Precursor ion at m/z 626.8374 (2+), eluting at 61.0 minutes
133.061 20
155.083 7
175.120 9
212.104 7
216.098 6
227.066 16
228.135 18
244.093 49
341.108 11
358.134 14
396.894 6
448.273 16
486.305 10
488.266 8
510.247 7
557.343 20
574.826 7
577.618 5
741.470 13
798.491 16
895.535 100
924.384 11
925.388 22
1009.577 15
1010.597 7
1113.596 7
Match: DQNPGLAAPTIR [99%]
Formula: C53H89N17O18 | Calculated mass: 1251.6571 Da | Precursor error: +2.5 ppm | Bonds covered: 7 of 11 | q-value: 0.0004 | From protein: NADH dehydrogenase [ubiquinone] iron-sulfur protein 3, mitochondrial (BV898_09819, A0A1W0WLH8) | Species: Hypsibius exemplaris | Residues whose order the peaks leave open: D1-Q2, L6-A7, P9-I11
Assigned peaks:
- 155.083: int. PG
- 175.120: y1
- 212.104: int. NP
- 216.098: a2
- 227.066: b2-NH3
- 244.093: b2
- 341.108: b3-NH3
- 358.134: b3
- 448.273: y9++
- 486.305: y4
- 557.343: y5
- 741.470: y7
- 798.491: y8
- 895.535: y9
- 1009.577: y10

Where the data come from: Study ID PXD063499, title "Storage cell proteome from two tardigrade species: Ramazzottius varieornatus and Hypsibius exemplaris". Organisms in this study: Ramazzottius varieornatus and Hypsibius exemplaris. Experimental condition: material: storage cells; treatment: starved 48 h. enzyme=trypsin. The peptide ions were fragmented by HCD; the mass spectrometer was Orbitrap Exploris 480.